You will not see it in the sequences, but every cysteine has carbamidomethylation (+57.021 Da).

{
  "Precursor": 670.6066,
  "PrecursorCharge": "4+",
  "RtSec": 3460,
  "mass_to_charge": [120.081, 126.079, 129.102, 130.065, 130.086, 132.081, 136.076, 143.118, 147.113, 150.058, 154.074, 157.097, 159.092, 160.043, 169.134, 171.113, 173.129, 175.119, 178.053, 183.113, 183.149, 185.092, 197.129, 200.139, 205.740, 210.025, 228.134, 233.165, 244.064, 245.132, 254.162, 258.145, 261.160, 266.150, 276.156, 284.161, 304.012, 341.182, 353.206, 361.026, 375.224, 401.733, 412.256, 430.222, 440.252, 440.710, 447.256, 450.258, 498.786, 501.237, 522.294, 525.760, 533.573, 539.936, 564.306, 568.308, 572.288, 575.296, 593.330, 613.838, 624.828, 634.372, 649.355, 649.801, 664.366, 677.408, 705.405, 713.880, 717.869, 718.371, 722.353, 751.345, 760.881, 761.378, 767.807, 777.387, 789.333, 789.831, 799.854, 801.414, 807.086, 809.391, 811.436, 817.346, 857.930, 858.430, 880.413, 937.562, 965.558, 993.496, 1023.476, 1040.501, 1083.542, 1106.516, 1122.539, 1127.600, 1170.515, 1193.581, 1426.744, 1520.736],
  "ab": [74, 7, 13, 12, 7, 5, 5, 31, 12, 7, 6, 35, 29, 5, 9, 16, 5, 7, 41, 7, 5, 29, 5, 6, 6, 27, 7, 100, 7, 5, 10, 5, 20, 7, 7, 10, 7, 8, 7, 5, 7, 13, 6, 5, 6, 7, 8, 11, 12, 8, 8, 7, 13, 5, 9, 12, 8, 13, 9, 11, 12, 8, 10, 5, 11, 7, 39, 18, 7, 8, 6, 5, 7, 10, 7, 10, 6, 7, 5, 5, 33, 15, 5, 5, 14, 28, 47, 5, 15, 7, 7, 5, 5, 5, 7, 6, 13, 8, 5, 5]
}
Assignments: none made
Sequences that fit: no confident match

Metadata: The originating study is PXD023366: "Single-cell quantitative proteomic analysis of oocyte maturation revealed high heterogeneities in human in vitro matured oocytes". Sample organism: Homo sapiens. Sample conditions: material: oocyte (single cell); time: germinal vesicle stage; treatment: none (immature). Enzyme: trypsin. The instrument in this experiment was Q Exactive HF; ions were fragmented by HCD.